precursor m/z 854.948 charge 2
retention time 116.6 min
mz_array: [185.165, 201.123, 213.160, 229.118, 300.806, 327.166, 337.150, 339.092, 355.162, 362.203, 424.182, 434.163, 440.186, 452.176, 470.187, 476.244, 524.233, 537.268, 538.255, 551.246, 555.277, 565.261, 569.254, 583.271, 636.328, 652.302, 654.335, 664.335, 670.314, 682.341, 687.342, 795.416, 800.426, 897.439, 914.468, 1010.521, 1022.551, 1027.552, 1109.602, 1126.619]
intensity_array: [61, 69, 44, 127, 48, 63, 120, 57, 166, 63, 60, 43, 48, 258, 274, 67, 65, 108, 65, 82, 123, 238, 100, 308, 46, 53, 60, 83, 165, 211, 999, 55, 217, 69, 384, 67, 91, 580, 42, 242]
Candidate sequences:
#1 D(-18.01)GSIDLVINLPNNNTK | 60%
#2 DGS(-18.01)IDLVINLPNNNTK | 15%
#3 DGSID(-18.01)LVINLPNNNTK | 5%
The peaks do not settle the modification site.
Protein match: Carbamoyl-phosphate synthase [ammonia], mitochondrial (Cps1, P07756); Residues: 1429-1444
Peak annotations, taking the likeliest candidate: internal LV-CO (185.17), internal SI (201.12), internal LV (213.16), internal ID (229.12), a4 (327.17), b4-H2O (337.15), b4 (355.16), y3 (362.20), internal PNNN (440.19), b5-H2O (452.18), b5 (470.19), y4 (476.24), a6 (555.28), b6-H2O (565.26), b6 (583.27), b7-H2O (664.34), y6-NH3 (670.31), b7 (682.34), y6 (687.34), y7 (800.43), y8-NH3 (897.44), y8 (914.47), y9-NH3 (1010.52), b10 (1022.55), y9 (1027.55), y10-NH3 (1109.60), y10 (1126.62)

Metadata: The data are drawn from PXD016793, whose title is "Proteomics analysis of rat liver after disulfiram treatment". Sample organism: Rattus norvegicus. Recorded for this sample: strain: Sprague-Dawley; material: liver; treatment: none (standard diet alone); dose: 0 mg/kg body weight; medium: standard diet; time: 12 weeks. The proteins underwent trypsin digestion. Measured on Q Exactive (HCD).